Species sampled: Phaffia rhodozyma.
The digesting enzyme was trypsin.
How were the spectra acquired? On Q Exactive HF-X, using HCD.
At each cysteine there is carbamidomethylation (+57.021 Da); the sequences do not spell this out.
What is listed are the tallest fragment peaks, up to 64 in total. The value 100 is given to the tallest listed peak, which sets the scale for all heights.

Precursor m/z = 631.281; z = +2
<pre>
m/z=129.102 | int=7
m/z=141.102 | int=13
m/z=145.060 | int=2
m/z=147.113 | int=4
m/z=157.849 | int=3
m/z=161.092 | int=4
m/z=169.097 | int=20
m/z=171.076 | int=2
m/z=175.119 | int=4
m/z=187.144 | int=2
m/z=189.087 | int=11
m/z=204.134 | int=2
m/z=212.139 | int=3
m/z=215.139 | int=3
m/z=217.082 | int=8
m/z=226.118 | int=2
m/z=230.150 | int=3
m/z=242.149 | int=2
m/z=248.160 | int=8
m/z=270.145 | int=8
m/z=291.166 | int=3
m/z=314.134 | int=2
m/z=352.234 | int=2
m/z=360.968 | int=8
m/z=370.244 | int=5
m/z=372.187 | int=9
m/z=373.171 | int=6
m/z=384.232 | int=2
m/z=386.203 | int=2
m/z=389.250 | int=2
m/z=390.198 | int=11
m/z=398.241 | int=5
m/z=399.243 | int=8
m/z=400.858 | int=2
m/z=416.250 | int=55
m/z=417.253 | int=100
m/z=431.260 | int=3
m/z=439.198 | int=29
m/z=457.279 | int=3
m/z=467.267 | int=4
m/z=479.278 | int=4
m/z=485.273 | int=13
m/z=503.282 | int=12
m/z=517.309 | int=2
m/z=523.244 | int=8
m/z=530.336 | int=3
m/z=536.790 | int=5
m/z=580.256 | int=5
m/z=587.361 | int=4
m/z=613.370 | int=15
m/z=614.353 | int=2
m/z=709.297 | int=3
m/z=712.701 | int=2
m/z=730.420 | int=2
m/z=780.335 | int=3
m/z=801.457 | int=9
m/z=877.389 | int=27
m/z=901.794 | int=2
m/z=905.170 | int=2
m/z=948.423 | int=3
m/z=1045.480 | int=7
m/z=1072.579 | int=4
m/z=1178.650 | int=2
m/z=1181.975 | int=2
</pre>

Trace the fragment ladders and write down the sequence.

Precursor m/z 631.281, charge 2+, neutral mass 1260.547 Da.

y fragments, read from the C-terminus, starting with one water and one proton (19.018):
y1 147.113: +128.095 = K
y2 204.134: +57.021 = G
y3 291.166: +87.032 = S
y(n) 580.256: +289.090 = tentatively C(+57.02) + E, order unknown
y(n) 709.297: +129.041 = E
y(n) 780.335: +71.038 = A
y(n) 877.389: +97.054 = P
y(n) 948.423: +71.034 = A
y(n) 1045.480: +97.057 = P
Step from the final y ion to the whole peptide (MH+): 216.07 = tentatively D + T, or E + S, order unknown

b-ion series, N-terminus onward, starting at 1.007 (a proton):
b2 217.082: +216.075 = tentatively D + T, or E + S, order unknown
b3 314.134: +97.052 = P

The steps fix [216.075]PAPAE[289.090]SGK, where a mass stands for residues that they leave open.

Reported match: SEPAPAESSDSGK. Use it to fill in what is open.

Gap 216.075 -> SE (216.075)
Gap 289.090 -> SSD (289.091)
The whole peptide comes to 1260.547 Da, against 1260.547 measured.

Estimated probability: 99%
Explained peaks:
  129.10 y1-18
  147.11 y1
  189.09 a2
  204.13 y2
  217.08 b2
  291.17 y3
  314.13 b3
  439.20 y9^2
  523.24 y11^2
  580.26 y6
  709.30 y7
  780.34 y8
  877.39 y9
  948.42 y10
  1045.48 y11